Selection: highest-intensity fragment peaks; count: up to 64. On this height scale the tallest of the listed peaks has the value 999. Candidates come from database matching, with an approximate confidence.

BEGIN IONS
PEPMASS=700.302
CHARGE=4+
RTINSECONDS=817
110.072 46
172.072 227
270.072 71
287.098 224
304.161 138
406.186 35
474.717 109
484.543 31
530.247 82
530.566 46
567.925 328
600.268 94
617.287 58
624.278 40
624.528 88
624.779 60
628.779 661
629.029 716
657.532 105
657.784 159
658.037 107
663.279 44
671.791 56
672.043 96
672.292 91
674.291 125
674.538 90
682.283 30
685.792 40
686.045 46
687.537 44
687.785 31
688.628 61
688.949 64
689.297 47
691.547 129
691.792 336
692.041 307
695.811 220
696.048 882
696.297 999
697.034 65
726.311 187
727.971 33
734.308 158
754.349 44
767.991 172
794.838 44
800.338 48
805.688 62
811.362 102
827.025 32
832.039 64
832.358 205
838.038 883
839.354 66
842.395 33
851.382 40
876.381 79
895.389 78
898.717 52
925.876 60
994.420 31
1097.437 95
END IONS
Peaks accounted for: {"y2": 304.161, "y5": 617.287, "y6": 754.349, "y7": 811.362, "y7++": 406.186, "y8++": 474.717, "y10++": 600.268, "y11++": 657.784, "y12++": 726.311, "y12+++": 484.543, "y13++": 794.838, "y14++": 851.382, "y14+++": 567.925, "y17+++": 688.628, "y18+++": 734.308, "y19+++": 767.991, "y20+++": 805.688, "y21+++": 838.038, "y21++++": 628.779, "y22+++": 876.381, "y22++++": 657.532, "y23++++": 671.791, "b2": 172.072, "b3": 287.098, "b10": 1097.437, "b12++": 674.291, "b14++": 800.338, "b16++": 925.876, "b17++": 994.420, "b17+++": 663.279, "b18+++": 682.283, "b19+++": 727.971, "b22+++": 832.358, "b3-NH3": 270.072, "prec-NH3++++": 696.048, "immonium H": 110.072, "y21++++ isotope": 629.029, "y23++++ isotope": 672.043, "y23++++ 2nd isotope": 672.292, "prec-NH3++++ isotope": 696.297}
Peptide call: NGDPLTHC[Carbamidomethyl]SDLHHDNHHGHSPEER
Est. probability: 0.99
Alternative assignments: none close
Modified residues: carbamidomethylation on C8 | Monoisotopic mass: 2797.1760 Da | Intensity explained: 78% | Observed mass: 2797.179 Da | Stretches of unproven order: C8-D10, N15-H16, S20-E22, E23-R24

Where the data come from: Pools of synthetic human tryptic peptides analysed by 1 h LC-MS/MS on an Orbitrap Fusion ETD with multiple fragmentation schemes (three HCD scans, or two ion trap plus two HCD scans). The sample: run type: standard. Acquired with HCD fragmentation. Source: synthetic peptides.